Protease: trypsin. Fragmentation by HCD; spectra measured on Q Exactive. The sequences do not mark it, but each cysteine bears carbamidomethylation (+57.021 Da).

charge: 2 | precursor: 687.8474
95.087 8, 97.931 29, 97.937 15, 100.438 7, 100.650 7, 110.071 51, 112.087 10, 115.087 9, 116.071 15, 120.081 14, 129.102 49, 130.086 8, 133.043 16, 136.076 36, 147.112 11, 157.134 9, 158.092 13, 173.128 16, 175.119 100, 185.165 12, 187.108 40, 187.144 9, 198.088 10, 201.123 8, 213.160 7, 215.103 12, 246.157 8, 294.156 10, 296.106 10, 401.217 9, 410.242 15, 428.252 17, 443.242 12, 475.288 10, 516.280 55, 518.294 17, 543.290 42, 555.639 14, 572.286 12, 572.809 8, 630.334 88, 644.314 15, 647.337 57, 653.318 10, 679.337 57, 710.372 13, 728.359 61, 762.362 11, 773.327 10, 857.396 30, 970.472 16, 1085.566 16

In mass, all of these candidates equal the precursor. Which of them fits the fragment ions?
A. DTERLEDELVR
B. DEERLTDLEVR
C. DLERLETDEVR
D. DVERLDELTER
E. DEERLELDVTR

DVERLDELTER, option D.

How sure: 99%
Identified fragments:
  112.087 Imm-R-NH3
  158.092 y1-NH3
  175.119 y1
  187.108 a2
  215.103 b2
  516.280 y8^2+
  518.294 y4
  572.286 y9-NH3^2+
  630.334 y10^2+
  647.337 y5
  679.337 p-NH3^2+
  728.359 b6
  762.362 y6
  857.396 b7